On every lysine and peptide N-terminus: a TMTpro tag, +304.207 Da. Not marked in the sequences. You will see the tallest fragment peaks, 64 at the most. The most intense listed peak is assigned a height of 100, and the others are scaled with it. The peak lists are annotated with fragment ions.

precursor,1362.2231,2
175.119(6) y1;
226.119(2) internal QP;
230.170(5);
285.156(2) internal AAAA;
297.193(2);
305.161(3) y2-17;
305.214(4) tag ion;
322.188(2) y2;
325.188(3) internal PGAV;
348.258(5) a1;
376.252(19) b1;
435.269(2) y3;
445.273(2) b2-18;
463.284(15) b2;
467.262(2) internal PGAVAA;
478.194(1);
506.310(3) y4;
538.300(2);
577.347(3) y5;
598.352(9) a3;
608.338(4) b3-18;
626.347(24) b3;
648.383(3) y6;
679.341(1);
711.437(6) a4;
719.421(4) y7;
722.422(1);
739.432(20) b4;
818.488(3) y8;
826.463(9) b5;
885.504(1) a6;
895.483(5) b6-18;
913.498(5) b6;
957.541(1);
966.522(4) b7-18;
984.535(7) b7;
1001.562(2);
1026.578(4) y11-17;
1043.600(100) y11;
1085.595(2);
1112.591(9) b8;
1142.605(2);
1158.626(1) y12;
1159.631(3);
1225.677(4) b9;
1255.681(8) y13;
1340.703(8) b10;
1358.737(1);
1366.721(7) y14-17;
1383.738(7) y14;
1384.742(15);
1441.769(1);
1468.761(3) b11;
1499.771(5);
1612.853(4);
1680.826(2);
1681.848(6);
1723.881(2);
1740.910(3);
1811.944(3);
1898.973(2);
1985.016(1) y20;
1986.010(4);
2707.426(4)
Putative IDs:
* ASYISSAQLDQPDPGAVAAAAIFR, 99%
Modifications: only the fixed ones
Elemental formula: C115[13C]7H192N30[15N]2O38
Calculated monoisotopic mass: 2722.4251 Da
Share of listed intensity explained: 81%
Protein match: Triokinase/FMN cyclase (Tkfc, Q8VC30)
Position in protein: 544-567
Observed mass: 2722.432 Da

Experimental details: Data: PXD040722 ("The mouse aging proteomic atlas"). The sample was sourced from Mus musculus. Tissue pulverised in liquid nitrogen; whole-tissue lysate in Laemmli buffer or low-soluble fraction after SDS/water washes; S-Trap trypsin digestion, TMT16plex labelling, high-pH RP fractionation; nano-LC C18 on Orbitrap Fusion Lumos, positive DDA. Sample conditions: strain: C57BL/6J; genotype: wild type; mixed in run: ages 6, 15, 24 and 30 months. Proteins were digested with trypsin. Spectra from Orbitrap Fusion Lumos.